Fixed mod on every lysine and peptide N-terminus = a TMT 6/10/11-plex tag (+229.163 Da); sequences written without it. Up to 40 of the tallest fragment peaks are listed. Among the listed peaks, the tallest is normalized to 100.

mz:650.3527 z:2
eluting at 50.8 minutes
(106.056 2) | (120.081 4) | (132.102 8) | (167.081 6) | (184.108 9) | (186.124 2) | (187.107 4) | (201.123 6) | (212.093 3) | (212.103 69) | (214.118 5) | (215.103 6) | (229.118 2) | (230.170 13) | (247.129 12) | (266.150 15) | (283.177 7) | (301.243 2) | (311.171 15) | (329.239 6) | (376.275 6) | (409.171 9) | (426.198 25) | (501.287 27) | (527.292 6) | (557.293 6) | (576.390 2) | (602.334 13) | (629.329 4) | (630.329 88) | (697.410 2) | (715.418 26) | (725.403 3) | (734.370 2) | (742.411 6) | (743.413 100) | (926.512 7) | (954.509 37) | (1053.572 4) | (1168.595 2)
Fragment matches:
| m/z | ion |
|---|---|
| 132.10 | y1 +L |
| 247.13 | y2 +D |
| 557.29 | y5 +PNV |
| 329.24 | b1 +V |
| 501.29 | b3 +GD |
| 630.33 | b4 +E |
| 743.41 | b5 +L |
| 954.51 | b7 +PN |
| 1053.57 | b8 +V |
| 1168.60 | b9 +D |
| 229.12 | y2-H2O |
| 725.40 | b5-H2O |
| 301.24 | a1 |
| 602.33 | a4 |
| 715.42 | a5 |
| 926.51 | a7 |
| 184.11 | internal-PN-CO |
| 186.12 | internal-NV-CO |
| 187.11 | internal-VD-CO |
| 212.10 | internal-PN |
| 214.12 | internal-NV |
| 215.10 | internal-VD |
| 311.17 | internal-PNV |
| 426.20 | internal-PNVD |
| 230.17 | intact tag |
ID: VGDELPNVDL (confidence 99%)
Modifications: only the fixed ones; Cleavages seen: 7 of 9; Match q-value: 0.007; Protein match: Peroxiredoxin-5 (Prx5, A0A7G3WD94); Position in protein: 30-39; Neutral mass: 1298.691 Da; Order taken from the database: G2-D3, P6-N7

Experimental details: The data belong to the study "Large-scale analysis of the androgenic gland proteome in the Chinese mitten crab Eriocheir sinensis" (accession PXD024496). Species: Eriocheir sinensis. Protease used: trypsin. Peptides were fragmented with HCD and the spectra were recorded on Q Exactive HF.